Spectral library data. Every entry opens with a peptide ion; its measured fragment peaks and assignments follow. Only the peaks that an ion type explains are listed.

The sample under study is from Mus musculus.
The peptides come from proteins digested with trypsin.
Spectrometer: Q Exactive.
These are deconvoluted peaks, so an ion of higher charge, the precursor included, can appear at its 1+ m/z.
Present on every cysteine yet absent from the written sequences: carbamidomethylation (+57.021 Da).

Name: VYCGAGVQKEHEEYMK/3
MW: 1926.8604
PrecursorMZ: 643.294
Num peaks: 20
110.072 22 immonium H
129.102 42 y1-H2O
130.087 12 y1-NH3
133.043 20 immonium C(cam)
136.076 100 immonium Y
147.113 23 y1
235.144 67 a2
263.140 20 b2
278.150 12 y2
289.098 7 internal CGA
346.119 7 internal CGAG
423.168 6 b3
441.217 8 y3
570.267 4 y4
699.304 6 y5
836.356 8 y6
914.900 6 y15 2+
1377.643 10 y11
1505.704 30 y13
1665.736 40 y14
Estimated confidence: near certain, 99%

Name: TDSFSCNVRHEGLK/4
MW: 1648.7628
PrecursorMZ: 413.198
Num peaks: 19
110.072 12 immonium H
120.081 100 immonium F
129.102 43 y1-H2O
130.087 24 y1-NH3
133.043 8 immonium C(cam)
147.113 39 y1
159.113 9 y3 2+
189.087 23 a2
217.081 20 b2
260.197 5 y2
317.217 17 y3
446.260 5 y4
476.770 4 y8 2+
556.783 7 y9 2+
583.316 4 y5
591.298 7 y10-H2O 2+
1182.575 10 y10-NH3
1199.593 72 y10
1346.657 12 y11
Estimated confidence: near certain, 99%